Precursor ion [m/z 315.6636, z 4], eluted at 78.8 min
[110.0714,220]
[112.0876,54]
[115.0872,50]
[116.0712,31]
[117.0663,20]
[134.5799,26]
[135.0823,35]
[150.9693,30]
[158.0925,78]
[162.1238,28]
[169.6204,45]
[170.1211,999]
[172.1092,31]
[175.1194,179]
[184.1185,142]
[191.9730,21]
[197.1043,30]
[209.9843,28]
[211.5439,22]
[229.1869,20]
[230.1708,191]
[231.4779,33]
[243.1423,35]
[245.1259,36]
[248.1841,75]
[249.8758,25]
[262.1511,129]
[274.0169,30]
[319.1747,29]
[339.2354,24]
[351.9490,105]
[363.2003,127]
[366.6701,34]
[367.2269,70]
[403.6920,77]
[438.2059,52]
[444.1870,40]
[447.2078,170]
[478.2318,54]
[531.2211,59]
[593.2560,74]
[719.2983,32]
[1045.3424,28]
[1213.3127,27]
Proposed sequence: (+229.16)-HSGRDDTSR, probability 99%
Mods: a TMT 6/10/11-plex tag on the N-terminus | Monoisotopic mass: 1258.6217 Da | Explained intensity: 48% | From protein: U1 small nuclear ribonucleoprotein 70 kDa (Snrnp70, Q62376) | Organism: Mus musculus
Peak identities:
imm H 110.0714
imm R-NH3 112.0876
y1-NH3 158.0925
y1 175.1194
b1(2+) 184.1185
intact tag 230.1708
y2-NH3 245.1259
y2 262.1511
a1 339.2354
y3 363.2003
y6-NH3(2+) 366.6701
b1 367.2269
y7(2+) 403.6920
y8-H2O(2+) 438.2059
int GRDD 444.1870
y8(2+) 447.2078
y4 478.2318
y5 593.2560

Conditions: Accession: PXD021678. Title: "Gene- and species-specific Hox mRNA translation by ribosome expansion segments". Taxonomy: Mus musculus. Recorded for this sample: strain: C3H/10T1/2; material: cell lysate; extract: 4xS1m aptamer RNA pulldown, RNase A eluate. The protease used was trypsin. The spectra come from LTQ Orbitrap Elite, and fragmentation was by HCD.